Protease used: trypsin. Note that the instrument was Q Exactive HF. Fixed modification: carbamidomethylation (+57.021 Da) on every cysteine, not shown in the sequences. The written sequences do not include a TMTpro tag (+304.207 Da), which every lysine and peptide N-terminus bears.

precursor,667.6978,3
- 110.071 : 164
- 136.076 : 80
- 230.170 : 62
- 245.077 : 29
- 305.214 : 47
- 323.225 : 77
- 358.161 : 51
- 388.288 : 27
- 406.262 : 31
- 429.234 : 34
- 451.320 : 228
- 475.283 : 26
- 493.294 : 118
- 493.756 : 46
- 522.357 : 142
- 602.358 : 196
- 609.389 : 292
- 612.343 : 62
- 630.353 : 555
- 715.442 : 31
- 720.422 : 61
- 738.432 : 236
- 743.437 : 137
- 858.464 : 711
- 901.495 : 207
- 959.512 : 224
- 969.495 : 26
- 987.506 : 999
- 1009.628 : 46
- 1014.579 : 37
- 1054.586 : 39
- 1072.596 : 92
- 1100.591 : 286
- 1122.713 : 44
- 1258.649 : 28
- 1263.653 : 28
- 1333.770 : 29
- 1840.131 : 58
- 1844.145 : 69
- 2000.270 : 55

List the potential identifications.
TSHIDELYESAK
Certainty: confident, 99%

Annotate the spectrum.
{"451.320": "y(1)", "522.357": "y(2)", "609.389": "y(3)", "738.432": "y(4)", "901.495": "y(5)", "1014.579": "y(6)", "1258.649": "y(8)", "406.262": "b(1)", "493.294": "b(2)", "630.353": "b(3)", "743.437": "b(4)", "858.464": "b(5)", "987.506": "b(6)", "1100.591": "b(7)", "1263.653": "b(8)", "720.422": "y(4)-H2O", "475.283": "b(2)-H2O", "612.343": "b(3)-H2O", "969.495": "b(6)-H2O", "602.358": "a(3)", "715.442": "a(4)", "959.512": "a(6)", "1072.596": "a(7)", "245.077": "internal DE", "358.161": "internal IDE", "110.071": "imm. H", "136.076": "imm. Y", "305.214": "whole tag"}

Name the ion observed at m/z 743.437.
m/z 743.437 is b(4): the first 4 residues (TSHI), charge 1+.

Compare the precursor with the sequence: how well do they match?
+0.2 ppm, based on a calculated m/z of 667.6977.

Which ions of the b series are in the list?
b1, b2, b3, b4, b5, b6, b7 and b8.